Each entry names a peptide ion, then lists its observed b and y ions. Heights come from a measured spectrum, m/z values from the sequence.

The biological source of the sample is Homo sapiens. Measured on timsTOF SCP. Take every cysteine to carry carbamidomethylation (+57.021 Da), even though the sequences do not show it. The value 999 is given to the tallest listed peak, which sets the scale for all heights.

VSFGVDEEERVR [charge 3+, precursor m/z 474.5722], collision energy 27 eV
274.187 338 y_2
344.690 365 y_5^2+
391.198 357 b_4
409.212 630 y_6^2+
430.288 430 y_3
466.725 476 y_7^2+
516.259 377 y_8^2+
544.770 307 y_9^2+
559.331 622 y_4
618.304 999 y_10^2+
624.299 292 b_11^2+
661.820 430 y_11^2+
688.374 230 y_5
817.416 169 y_6

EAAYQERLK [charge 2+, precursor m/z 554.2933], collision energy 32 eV
272.124 340 b_3
416.298 387 y_3
435.187 683 b_4
545.341 513 y_4
673.399 999 y_5
836.462 320 y_6
848.390 272 b_7
907.500 355 y_7
961.474 316 b_8
978.537 194 y_8

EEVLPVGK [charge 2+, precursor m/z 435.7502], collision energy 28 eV
303.203 245 y_3
358.161 133 b_3
400.255 999 y_4
471.245 130 b_4
513.340 177 y_5
568.298 241 b_5
612.408 241 y_6
741.451 43 y_7

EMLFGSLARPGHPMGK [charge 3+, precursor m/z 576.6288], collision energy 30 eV
261.090 626 b_2
432.228 542 y_4
475.753 564 y_9^2+
532.295 598 y_10^2+
551.789 124 b_10^2+
569.286 745 y_5
604.322 999 y_12^2+
677.856 977 y_13^2+
723.361 378 y_7
734.398 463 y_14^2+
778.380 959 b_7

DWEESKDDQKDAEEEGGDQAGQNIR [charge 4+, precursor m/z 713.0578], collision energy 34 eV
302.114 416 b_2
329.685 629 y_6^2+
402.246 451 y_3
530.305 461 y_4
587.326 690 y_5
658.363 177 y_6
788.824 603 b_13^2+
853.345 385 b_14^2+
890.353 999 b_7
901.449 213 y_8

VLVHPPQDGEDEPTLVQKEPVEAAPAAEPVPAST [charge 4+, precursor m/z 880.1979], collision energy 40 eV
375.187 884 y_4
449.287 430 b_4
571.309 500 y_6
594.288 919 b_11^2+
658.810 345 b_12^2+
700.351 465 y_7
771.388 45 y_8
771.451 205 b_7
842.425 355 y_9
863.936 999 b_16^2+
886.478 490 b_8
939.478 619 y_10
1002.536 330 y_20^2+
1056.534 539 b_19^2+
1154.595 265 b_21^2+
1219.116 450 b_22^2+
1254.635 395 b_23^2+
1290.153 535 b_24^2+
1316.612 180 b_12
1438.196 45 y_28^2+
1620.825 45 b_31^2+

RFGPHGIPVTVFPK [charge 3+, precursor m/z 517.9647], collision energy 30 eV
383.211 999 b_7^2+
391.234 663 y_3
458.251 851 b_4
765.415 546 b_7
787.471 468 y_7
961.537 445 b_9

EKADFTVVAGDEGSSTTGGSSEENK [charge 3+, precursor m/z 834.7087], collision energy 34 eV
505.225 524 y_10^2+
591.277 221 b_5
693.305 441 y_6
791.393 464 b_7
806.832 651 y_17^2+
807.348 596 y_8
876.900 999 b_18^2+
905.901 403 y_19^2+
1018.520 99 b_10

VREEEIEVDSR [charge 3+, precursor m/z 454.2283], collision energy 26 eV
257.635 61 b_4^2+
262.151 198 y_2
359.690 53 y_6^2+
377.178 333 y_3
385.219 59 b_3
476.246 502 y_4
514.262 196 b_4
605.289 425 y_5
631.305 62 y_10^2+
643.305 999 b_5
718.373 57 y_6
756.389 106 b_6
847.416 65 y_7
885.431 96 b_7

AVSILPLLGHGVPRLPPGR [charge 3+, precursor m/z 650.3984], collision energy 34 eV
258.145 441 b_3
426.246 367 y_4
446.280 992 y_8^2+
684.915 624 y_13^2+
733.441 419 y_14^2+
792.484 448 y_7
890.041 999 y_17^2+

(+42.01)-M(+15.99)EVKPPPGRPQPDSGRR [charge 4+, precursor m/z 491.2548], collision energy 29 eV
319.096 655 b_2
563.297 395 y_10^2+
611.824 999 y_11^2+
643.312 643 b_5
660.350 683 y_12^2+
708.876 672 y_13^2+
894.439 243 b_8
894.447 158 b_16^2+
912.465 390 y_8